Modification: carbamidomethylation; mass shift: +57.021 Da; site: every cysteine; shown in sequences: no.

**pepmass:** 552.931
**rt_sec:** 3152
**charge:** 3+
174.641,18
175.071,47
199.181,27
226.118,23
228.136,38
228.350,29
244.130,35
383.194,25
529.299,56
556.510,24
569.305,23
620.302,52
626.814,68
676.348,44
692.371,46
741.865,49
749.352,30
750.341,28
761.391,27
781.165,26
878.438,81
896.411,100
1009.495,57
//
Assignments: 620.302: y6, 749.352: y7, 896.411: y8, 1009.495: y9, 569.305: y10^2, 626.814: y11^2, 676.348: y12^2, 741.865: y13^2, 175.071: b2, 761.391: b7, 244.130: int. DK
Candidate: SSMVDKIFEGNSNTK, highly likely
Monoisotopic mass: 1655.7825 Da
Matched intensity: 56%
Bond coverage: 8 of 14
Source protein: Coagulation factor V (F5, O88783)
Position in protein: 2130-2144
Residues the ladder does not order: G10-K15

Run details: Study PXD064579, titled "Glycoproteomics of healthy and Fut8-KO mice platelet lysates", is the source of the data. The sample originates from Mus musculus. The study checks by N-glycoproteomics whether knocking out Fut8, the enzyme that adds core fucose, removes core fucosylation from mouse platelet proteins. Platelet lysates from healthy wild-type mice (n = 3) and Fut8 knockout mice (n = 3) were compared. Recorded for this sample: material: platelet lysate; extract: HILIC glycopeptide enrichment of tryptic peptides. Proteolytic enzyme: trypsin. Spectra from Orbitrap Exploris 480, fragmentation method HCD.